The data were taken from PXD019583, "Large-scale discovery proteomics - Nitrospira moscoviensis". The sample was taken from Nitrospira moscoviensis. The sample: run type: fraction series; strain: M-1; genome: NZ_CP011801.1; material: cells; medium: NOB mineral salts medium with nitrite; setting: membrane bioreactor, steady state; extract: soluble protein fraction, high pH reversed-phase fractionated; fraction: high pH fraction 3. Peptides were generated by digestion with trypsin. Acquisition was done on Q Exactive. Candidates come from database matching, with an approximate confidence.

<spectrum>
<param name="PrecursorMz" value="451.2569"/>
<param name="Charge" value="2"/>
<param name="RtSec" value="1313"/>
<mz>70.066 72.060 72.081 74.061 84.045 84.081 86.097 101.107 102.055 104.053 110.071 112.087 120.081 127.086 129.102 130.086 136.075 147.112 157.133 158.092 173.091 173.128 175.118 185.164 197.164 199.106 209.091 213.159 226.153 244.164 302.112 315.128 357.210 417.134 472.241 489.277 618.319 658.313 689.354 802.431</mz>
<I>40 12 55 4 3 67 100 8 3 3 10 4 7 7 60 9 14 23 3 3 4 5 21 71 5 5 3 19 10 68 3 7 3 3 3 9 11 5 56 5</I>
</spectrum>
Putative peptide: VIAENLSR (0.99)
Modifications: none | Share of listed intensity explained: 49% | Source protein: ABC-type transport auxiliary lipoprotein component domain-containing protein (NITMOv2_0079, A0A0K2G6C7) | Precursor neutral mass: 900.499 Da
Identified fragments: 175.118 y1+, 489.277 y4+, 618.319 y5+, 689.354 y6+, 802.431 y7+, 213.159 b2+, 158.092 y1-NH3+, 185.164 a2+, 315.128 AEN internal, 72.081 immonium V, 84.045 immonium E-H2O, 86.097 immonium L/I, 102.055 immonium E, 112.087 immonium R-NH3